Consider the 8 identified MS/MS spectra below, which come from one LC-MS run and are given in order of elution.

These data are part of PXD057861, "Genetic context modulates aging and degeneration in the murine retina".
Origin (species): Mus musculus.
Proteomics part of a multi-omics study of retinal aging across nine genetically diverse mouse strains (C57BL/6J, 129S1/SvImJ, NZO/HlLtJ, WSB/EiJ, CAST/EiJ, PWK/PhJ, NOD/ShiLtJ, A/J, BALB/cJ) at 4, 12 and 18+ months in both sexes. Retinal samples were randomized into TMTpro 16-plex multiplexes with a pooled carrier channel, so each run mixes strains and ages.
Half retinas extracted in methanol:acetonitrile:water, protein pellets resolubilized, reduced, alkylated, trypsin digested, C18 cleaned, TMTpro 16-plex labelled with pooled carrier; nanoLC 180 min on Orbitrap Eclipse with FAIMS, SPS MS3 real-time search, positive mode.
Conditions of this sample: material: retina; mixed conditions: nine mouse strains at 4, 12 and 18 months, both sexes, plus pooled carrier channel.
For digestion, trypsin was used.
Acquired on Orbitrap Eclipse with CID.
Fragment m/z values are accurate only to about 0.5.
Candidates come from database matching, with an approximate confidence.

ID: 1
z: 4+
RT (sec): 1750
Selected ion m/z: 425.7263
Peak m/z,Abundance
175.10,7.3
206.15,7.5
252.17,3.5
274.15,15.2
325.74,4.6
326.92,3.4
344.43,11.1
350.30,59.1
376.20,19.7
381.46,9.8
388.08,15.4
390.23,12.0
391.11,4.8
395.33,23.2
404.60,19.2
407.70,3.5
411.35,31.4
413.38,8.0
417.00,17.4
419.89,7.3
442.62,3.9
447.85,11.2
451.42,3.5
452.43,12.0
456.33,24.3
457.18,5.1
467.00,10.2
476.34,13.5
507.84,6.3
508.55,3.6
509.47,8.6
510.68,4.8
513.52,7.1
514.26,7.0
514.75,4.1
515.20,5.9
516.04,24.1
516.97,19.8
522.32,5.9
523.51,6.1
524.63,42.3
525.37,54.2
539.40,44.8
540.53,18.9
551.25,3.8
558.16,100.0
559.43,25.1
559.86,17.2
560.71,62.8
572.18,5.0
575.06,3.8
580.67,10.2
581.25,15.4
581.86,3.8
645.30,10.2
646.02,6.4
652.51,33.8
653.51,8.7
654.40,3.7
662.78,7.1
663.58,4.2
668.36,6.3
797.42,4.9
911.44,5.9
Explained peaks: 175.10 [y1 +R] | 274.15 [y2 +V] | 411.35 [y3 +H] | 668.36 [y5 +QE] | 797.42 [y6 +E] | 911.44 [y7 +N] | 456.33 [y7^2] | 524.63 [y8^2 +H] | 350.30 [y8^3] | 388.08 [y9^3 +L] | 376.20 [b1 +[+304.2071]-A] | 539.40 [b2 +Y] | 652.51 [b3 +L] | 395.33 [b4^2 +H] | 452.43 [b5^2 +N] | 645.30 [b8^2 +EQE] | 509.47 [b10^3 +HV] | 390.23 [y6-H2O^2] | 516.04 [y8-H2O^2] | 581.25 [b7^2 or y9^2] | 653.51 [b3 iso1]
Suggested sequence: [+304.2071]-AYLHNEQEHVR (prob. 0.99)
Mods: a TMTpro tag on the N-terminus
Elemental formula: C68[13C]7H115N21[15N]2O22
Monoisotopic mass: 1698.8763 Da
Protein match: Serine/threonine-protein kinase LMTK2 (Lmtk2, Q3TYD6)
Location: 223-233

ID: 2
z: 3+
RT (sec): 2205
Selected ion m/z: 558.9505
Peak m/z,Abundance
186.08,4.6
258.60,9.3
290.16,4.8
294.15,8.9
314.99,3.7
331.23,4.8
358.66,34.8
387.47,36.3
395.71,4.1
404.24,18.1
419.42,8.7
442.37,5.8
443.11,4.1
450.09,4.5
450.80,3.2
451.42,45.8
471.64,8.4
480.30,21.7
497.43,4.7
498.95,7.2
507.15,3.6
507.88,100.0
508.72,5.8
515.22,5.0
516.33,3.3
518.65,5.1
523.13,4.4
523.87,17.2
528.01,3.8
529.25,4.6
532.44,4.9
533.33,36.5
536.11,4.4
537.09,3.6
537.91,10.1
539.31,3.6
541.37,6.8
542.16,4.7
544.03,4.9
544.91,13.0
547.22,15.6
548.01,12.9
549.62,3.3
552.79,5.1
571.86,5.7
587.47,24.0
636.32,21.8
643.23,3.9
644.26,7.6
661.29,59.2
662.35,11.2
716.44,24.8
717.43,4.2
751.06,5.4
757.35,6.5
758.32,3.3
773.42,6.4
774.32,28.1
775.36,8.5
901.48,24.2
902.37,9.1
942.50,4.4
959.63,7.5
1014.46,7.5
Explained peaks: 290.16 [y2 +DR] | 404.24 [y3 +N] | 533.33 [y4 +E] | 661.29 [y5 +Q] | 331.23 [y5^2] | 774.32 [y6 +L] | 959.63 [y8 +GQ] | 480.30 [y8^2] | 544.91 [y9^2 +E] | 419.42 [b2 +[+304.2071]-GG] | 587.47 [b4 +PA] | 716.44 [b5 +E] | 358.66 [b5^2] | 773.42 [b6 +G] | 387.47 [b6^2] | 901.48 [b7 +Q] | 451.42 [b7^2] | 507.88 [b8^2 +L] | 636.32 [b10^2 +QE] | 751.06 [b12^2 +ND] | 515.22 [y4-H2O] | 644.26 [y5-NH3] | 757.35 [y6-NH3] | 942.50 [y8-NH3] | 662.35 [y5 iso1] | 717.43 [b5 iso1] | 758.32 [y6-NH3 iso1] | 775.36 [y6 iso1] | 902.37 [b7 iso1]
Suggested sequence: [+304.2071]-GGPAEGQLQENDR (prob. 0.99)
Mods: a TMTpro tag on the N-terminus
Elemental formula: C62[13C]7H112N20[15N]2O26
Monoisotopic mass: 1673.8294 Da
Protein match: Tight junction protein 1 (Tjp1, P39447)
Location: 62-74

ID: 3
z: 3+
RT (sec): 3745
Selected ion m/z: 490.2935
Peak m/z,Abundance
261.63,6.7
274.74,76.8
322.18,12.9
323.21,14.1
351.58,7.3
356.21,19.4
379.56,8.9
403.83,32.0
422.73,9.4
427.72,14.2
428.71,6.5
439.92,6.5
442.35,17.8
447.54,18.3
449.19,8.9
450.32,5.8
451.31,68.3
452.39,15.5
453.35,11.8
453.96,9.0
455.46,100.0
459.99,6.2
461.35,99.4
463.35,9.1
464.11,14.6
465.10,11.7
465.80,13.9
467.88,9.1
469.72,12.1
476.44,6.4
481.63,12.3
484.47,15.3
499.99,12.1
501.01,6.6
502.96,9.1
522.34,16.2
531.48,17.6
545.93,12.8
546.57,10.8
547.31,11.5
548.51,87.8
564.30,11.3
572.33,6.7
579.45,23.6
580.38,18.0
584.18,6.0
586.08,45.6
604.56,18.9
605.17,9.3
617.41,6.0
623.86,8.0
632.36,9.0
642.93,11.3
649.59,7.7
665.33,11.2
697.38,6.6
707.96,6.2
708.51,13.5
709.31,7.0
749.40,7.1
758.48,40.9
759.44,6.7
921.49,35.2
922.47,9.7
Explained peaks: 451.31 [y1 +K[+304.2071]] | 548.51 [y2 +P] | 547.31 [b2 +[+304.2071]-IE] | 758.48 [b4 +PN] | 921.49 [b5 +Y] | 461.35 [b5^2] | 484.47 [p-H2O^3] | 452.39 [y1 iso1] | 759.44 [b4 iso1]
Suggested sequence: [+304.2071]-IEPNYPK[+304.2071] (prob. 0.90)
Mods: a TMTpro tag on the N-terminus and a TMTpro tag on K7
Elemental formula: C56[13C]14H111N11[15N]4O18
Monoisotopic mass: 1467.8583 Da
Protein match: Coronin-2B (Coro2b, Q8BH44)
Location: 76-82

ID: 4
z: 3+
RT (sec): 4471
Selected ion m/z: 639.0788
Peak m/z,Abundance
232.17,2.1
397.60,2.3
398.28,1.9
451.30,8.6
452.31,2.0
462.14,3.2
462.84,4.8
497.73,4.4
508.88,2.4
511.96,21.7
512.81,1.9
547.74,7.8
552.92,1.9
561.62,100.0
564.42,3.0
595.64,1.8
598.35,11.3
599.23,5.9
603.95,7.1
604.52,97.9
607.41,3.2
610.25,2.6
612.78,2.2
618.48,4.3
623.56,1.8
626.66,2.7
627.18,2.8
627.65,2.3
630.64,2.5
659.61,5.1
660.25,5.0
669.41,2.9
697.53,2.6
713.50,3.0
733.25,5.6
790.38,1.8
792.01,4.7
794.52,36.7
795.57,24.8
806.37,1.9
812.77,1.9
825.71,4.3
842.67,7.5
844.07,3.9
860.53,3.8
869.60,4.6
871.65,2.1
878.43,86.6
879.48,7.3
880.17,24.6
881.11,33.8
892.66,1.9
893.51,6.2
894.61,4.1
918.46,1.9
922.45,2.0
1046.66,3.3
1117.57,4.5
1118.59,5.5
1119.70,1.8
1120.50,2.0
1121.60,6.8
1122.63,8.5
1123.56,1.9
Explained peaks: 451.30 [y1 +K[+304.2071]] | 598.35 [y2 +F] | 697.53 [y3 +V] | 893.51 [y5 +VP] | 511.96 [b4^2] | 659.61 [b7^2 +VPV] | 561.62 [b5^2 or y7^2] | 794.52 [y4 or b2] | 452.31 [y1 iso1] | 599.23 [y2 iso1] | 894.61 [y5 iso1]
Suggested sequence: [+304.2071]-K[+304.2071]GEVVPVFK[+304.2071] (prob. 0.99)
Mods: a TMTpro tag on the N-terminus, a TMTpro tag on K1 and a TMTpro tag on K9
Elemental formula: C72[13C]21H154N14[15N]6O21
Monoisotopic mass: 1914.2124 Da
Protein match: Bardet-Biedl syndrome 7 protein homolog (Bbs7, B1ATV5)
Location: 51-59

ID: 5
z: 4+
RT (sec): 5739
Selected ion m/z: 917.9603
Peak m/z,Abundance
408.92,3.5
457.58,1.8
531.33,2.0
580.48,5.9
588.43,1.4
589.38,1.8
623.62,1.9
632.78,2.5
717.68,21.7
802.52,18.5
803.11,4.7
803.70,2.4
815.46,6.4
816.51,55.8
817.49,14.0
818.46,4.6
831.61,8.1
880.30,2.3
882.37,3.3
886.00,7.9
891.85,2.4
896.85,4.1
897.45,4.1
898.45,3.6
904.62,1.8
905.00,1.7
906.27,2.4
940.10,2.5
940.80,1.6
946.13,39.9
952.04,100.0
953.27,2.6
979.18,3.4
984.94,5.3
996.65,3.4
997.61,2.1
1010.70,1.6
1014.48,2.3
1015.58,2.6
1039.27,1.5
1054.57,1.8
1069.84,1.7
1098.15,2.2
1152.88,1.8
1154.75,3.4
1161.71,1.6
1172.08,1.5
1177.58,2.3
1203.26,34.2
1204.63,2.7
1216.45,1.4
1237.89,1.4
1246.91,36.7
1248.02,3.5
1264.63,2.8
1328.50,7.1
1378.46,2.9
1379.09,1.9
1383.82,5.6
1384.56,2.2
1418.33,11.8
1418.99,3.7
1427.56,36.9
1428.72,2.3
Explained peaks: 531.33 [y5] | 815.46 [y14^2] | 896.85 [y15^2 +Y] | 1154.75 [y20^2] | 1203.26 [y21^2 +P] | 802.52 [y21^3] | 1246.91 [y22^2 +S] | 831.61 [y22^3] | 1427.56 [y25^2 +PTY] | 952.04 [y25^3] | 717.68 [b4] | 816.51 [b5 +V] | 1014.48 [b7 +PT] | 1177.58 [b8 +Y] | 1264.63 [b9 +S] | 1418.33 [y25-H2O^2] | 996.65 [b7-H2O] | 946.13 [y16^2 or y25-H2O^3] | 817.49 [b5 iso1] | 997.61 [b7-H2O iso1]
Suggested sequence: [+304.2071]-LGIEVPTYSPNSSQVYNDIC[+57.0215]ERPVDSTPAR (prob. 0.90)
Mods: a TMTpro tag on the N-terminus and carbamidomethylation on C20
Elemental formula: C152[13C]7H251N41[15N]2O54S
Monoisotopic mass: 3667.8113 Da
Protein match: Isoform 2 of C-terminal-binding protein 2 (Ctbp2, P56546-2)
Location: 190-219

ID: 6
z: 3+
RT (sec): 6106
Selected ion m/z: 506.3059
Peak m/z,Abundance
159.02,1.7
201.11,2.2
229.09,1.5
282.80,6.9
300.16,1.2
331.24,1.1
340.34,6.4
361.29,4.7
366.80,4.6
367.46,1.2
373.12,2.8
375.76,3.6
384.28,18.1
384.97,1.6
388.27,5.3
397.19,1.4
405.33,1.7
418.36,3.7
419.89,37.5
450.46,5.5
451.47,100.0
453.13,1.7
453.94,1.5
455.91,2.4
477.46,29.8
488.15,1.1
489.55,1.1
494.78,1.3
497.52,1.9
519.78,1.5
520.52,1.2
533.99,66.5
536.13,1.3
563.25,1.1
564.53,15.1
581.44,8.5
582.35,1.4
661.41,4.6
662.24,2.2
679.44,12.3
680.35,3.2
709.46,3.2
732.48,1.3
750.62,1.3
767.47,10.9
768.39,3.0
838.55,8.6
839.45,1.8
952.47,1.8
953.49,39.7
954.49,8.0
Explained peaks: 451.47 [y1 +K[+304.2071]] | 564.53 [y2 +L] | 282.80 [y2^2] | 679.44 [y3 +D] | 340.34 [y3^2] | 375.76 [y4^2 +A] | 418.36 [b1 +[+304.2071]-L] | 581.44 [b2 +Y] | 767.47 [b3 +W] | 384.28 [b3^2] | 838.55 [b4 +A] | 419.89 [b4^2] | 953.49 [b5 +D] | 477.46 [b5^2] | 533.99 [b6^2 +L] | 661.41 [y3-H2O] | 366.80 [y4-H2O^2] | 582.35 [b2 iso1] | 662.24 [y3-H2O iso1] | 680.35 [y3 iso1] | 768.39 [b3 iso1] | 839.45 [b4 iso1] | 954.49 [b5 iso1]
Suggested sequence: [+304.2071]-LYWADLK[+304.2071] (prob. 0.99)
Mods: a TMTpro tag on the N-terminus and a TMTpro tag on K7
Elemental formula: C61[13C]14H115N11[15N]4O17
Monoisotopic mass: 1515.8946 Da
Protein match: Transferrin receptor protein 1 (Tfrc, Q62351)
Location: 124-130

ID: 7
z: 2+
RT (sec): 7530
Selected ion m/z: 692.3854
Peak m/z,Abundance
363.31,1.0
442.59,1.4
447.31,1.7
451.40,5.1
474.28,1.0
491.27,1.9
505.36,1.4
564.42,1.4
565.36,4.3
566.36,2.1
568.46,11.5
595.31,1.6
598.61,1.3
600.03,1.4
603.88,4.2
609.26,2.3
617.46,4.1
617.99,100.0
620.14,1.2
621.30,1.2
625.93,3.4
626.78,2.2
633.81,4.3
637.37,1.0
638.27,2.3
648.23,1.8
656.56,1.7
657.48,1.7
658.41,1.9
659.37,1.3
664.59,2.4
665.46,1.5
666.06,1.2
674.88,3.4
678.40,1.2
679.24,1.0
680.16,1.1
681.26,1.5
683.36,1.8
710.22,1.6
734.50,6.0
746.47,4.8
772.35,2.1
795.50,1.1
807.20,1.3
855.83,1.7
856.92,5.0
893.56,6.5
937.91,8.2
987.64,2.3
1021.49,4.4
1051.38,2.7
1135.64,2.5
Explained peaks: 638.27 [y5] | 746.47 [b4] | 893.56 [b5 +F] | 1021.49 [b6 +Q] | 1135.64 [b7 +N] | 568.46 [b7^2]
Suggested sequence: [+304.2071]-SLQLFQNVM (prob. 0.90)
Mods: a TMTpro tag on the N-terminus
Elemental formula: C56[13C]7H103N13[15N]2O17S
Monoisotopic mass: 1382.7553 Da
Protein match: A-type potassium channel modulatory protein KCNIP1 (Kcnip1, Q9JJ57)
Location: 219-227

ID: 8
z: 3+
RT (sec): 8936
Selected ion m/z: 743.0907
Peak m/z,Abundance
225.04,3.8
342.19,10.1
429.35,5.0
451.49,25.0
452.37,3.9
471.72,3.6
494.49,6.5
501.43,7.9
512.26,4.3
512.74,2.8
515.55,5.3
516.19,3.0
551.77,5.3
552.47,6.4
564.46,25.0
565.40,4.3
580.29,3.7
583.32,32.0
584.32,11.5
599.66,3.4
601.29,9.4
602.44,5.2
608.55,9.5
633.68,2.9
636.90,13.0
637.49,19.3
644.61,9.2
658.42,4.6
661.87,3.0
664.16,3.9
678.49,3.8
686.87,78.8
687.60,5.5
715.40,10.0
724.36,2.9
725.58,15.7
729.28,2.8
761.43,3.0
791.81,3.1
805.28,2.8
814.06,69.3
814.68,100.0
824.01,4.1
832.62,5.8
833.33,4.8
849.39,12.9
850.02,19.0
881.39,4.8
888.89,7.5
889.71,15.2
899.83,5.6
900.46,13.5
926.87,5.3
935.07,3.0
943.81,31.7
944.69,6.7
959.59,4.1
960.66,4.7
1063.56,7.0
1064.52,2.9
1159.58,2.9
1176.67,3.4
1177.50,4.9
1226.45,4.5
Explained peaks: 451.49 [y1 +K[+304.2071]] | 564.46 [y2 +L] | 633.68 [y8^2] | 814.06 [y11^2 +PYT] | 849.39 [y12^2 +A] | 900.46 [y13^2 +T] | 943.81 [y14^2 +S] | 342.19 [b3 +[+42.0106]-SLV] | 429.35 [b4 +S] | 601.29 [b6 +TA] | 832.62 [b15^2] | 512.26 [b5-H2O] | 583.32 [b6-H2O] | 452.37 [y1 iso1] | 565.40 [y2 iso1] | 584.32 [b6-H2O iso1]
Suggested sequence: [+42.0106]-SLVSTAPYTYTPLNLLK[+304.2071] (prob. 0.99)
Mods: acetylation on the N-terminus and a TMTpro tag on K17
Elemental formula: C98[13C]7H168N20[15N]2O30
Monoisotopic mass: 2226.2472 Da